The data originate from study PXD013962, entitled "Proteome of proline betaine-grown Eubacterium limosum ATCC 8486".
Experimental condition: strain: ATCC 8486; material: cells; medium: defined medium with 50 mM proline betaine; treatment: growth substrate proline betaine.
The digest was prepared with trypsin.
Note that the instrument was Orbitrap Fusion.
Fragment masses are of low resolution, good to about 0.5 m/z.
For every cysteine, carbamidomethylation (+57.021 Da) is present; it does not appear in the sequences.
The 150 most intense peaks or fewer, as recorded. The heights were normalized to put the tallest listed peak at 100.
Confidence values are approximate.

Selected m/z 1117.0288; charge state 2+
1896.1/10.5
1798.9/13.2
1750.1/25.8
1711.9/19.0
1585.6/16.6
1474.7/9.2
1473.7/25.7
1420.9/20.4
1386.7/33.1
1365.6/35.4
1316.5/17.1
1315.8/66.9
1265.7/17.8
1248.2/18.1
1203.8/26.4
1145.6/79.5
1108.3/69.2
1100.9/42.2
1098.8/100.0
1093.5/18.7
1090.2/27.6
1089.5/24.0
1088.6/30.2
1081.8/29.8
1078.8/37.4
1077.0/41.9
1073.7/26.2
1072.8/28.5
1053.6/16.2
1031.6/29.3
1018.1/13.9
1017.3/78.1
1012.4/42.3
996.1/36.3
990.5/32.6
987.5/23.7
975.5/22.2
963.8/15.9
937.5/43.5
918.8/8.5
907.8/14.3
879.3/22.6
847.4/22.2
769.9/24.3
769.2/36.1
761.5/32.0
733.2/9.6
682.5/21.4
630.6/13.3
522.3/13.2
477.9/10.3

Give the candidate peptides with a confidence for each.
1) SIHFFQSAGLNYVSCSPYR (firm)

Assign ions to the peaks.
mz,ion
522.3,y4
682.5,y5
769.2,y6
847.4,b7
975.5,b9
1017.3,y17^2
1031.6,y8
1088.6,b10
1089.5,b10 isotope
1108.3,precursor-18^2
1145.6,y9
1315.8,y11
1365.6,b12
1386.7,y12
1473.7,y13
1474.7,y13 isotope
1711.9,b15
1798.9,b16
1896.1,y16 or b17

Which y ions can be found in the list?
y4, y5, y6, y8, y9, y11, y12, y13 and y17.

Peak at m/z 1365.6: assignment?
Ion: b12. m/z: 1365.6. Corresponds to the first 12 residues (SIHFFQSAGLNY), charge 1+.